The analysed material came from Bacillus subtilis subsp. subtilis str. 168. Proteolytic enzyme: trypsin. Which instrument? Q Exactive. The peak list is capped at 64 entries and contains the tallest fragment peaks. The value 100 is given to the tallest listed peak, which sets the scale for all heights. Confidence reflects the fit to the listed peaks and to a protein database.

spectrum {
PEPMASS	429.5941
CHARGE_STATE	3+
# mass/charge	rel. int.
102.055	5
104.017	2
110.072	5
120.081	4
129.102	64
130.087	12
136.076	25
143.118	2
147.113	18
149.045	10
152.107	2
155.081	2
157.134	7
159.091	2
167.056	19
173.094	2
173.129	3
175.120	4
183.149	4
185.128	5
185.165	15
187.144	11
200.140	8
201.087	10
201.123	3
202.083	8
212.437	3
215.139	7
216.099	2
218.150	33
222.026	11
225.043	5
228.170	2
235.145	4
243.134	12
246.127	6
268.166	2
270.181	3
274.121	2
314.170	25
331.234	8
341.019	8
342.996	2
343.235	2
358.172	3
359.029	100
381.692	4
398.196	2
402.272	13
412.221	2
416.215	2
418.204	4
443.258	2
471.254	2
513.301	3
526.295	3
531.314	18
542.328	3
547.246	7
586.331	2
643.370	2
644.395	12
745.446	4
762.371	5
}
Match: VKSNLTLEAIAK (99%)
Mods: none | Elemental formula: C57H103N15O18 | Error: -0.1 ppm | Bonds covered: 8 of 11 | From protein: Trigger factor (tig, P80698) | Precursor neutral mass: 1285.760 Da
Peak annotations: 147.113 is y1; 218.150 is y2; 331.234 is y3; 402.272 is y4; 531.314 is y5; 644.395 is y6; 745.446 is y7; 228.170 is b2; 542.328 is b5; 443.258 is b8^2; 129.102 is y1-H2O; 130.087 is y1-NH3; 200.140 is y2-H2O; 201.123 is y2-NH3; 513.301 is y5-H2O; 412.221 is b4-NH3; 314.170 is internal-LEA; 416.215 is internal-SNLT; 102.055 is immonium E